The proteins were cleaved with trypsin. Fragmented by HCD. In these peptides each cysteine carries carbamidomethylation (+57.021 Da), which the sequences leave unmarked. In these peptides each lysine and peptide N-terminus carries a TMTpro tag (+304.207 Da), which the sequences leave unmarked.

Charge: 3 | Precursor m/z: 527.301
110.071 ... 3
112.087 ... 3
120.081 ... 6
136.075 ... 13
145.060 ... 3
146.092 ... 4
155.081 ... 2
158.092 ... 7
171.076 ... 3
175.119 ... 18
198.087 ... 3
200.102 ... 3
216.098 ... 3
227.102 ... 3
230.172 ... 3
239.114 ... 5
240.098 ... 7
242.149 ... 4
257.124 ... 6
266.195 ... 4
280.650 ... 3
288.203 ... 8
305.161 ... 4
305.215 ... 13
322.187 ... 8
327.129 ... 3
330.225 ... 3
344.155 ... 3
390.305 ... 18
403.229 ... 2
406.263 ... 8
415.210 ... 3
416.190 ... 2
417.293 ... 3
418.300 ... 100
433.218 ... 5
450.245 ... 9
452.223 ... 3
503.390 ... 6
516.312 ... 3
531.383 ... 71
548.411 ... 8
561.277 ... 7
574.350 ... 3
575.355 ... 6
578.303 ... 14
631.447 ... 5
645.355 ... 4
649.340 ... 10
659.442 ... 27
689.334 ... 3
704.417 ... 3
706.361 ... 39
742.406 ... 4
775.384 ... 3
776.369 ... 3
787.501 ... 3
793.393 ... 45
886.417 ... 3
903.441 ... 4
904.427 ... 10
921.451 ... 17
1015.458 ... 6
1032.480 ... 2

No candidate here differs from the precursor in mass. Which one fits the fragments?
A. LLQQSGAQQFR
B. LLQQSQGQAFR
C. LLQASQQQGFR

Final answer: A, LLQQSGAQQFR.

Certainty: high, 99%
Annotation: 175.119 (y1), 322.187 (y2), 450.245 (y3), 578.303 (y4), 649.340 (y5), 706.361 (y6), 793.393 (y7), 921.451 (y8), 418.300 (b1), 531.383 (b2), 659.442 (b3), 787.501 (b4), 158.092 (y1-NH3), 305.161 (y2-NH3), 433.218 (y3-NH3), 561.277 (y4-NH3), 689.334 (y6-NH3), 775.384 (y7-H2O), 776.369 (y7-NH3), 903.441 (y8-H2O), 904.427 (y8-NH3), 452.223 (y8-H2O++), 1032.480 (y9-NH3), 390.305 (a1), 503.390 (a2), 631.447 (a3), 145.060 (int SG), 198.087 (int QS-H2O), 200.102 (int AQ), 216.098 (int QS), 242.149 (int LQ), 257.124 (int QQ), 344.155 (int QQS), 112.087 (R-NH3 immonium), 120.081 (F immonium), 305.215 (intact tag)